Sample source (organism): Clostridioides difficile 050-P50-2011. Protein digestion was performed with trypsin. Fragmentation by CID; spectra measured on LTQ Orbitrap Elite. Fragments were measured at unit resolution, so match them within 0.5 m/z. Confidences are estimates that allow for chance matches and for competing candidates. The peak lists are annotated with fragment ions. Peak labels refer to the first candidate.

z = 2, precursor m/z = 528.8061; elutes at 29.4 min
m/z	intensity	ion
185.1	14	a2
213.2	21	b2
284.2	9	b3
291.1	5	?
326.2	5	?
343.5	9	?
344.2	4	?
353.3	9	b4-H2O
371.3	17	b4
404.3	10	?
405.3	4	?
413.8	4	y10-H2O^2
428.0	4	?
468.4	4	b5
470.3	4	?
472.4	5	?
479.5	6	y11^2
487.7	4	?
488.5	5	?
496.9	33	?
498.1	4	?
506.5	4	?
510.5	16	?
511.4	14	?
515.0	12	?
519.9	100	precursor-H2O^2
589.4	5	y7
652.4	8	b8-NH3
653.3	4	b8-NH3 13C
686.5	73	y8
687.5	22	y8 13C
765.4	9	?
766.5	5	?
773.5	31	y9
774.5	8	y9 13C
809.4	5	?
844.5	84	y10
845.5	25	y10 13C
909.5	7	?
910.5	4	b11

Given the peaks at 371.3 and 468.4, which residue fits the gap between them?
The match is proline (P): gap 97.1, residue mass 97.1.

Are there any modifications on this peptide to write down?
No, none.

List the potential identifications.
- VLASPGGSGAIK | 99%

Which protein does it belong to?
Aminotransferase class I/II-fold pyridoxal phosphate-dependent enzyme (KRQ00_001031, A0A9P3WS97), residues 103 to 114; the same sequence is also encoded elsewhere (other genes: 1).

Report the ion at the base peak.
At m/z 519.9 the ion is precursor-H2O^2, which denotes the whole peptide after loss of water.

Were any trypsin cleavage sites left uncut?
Zero.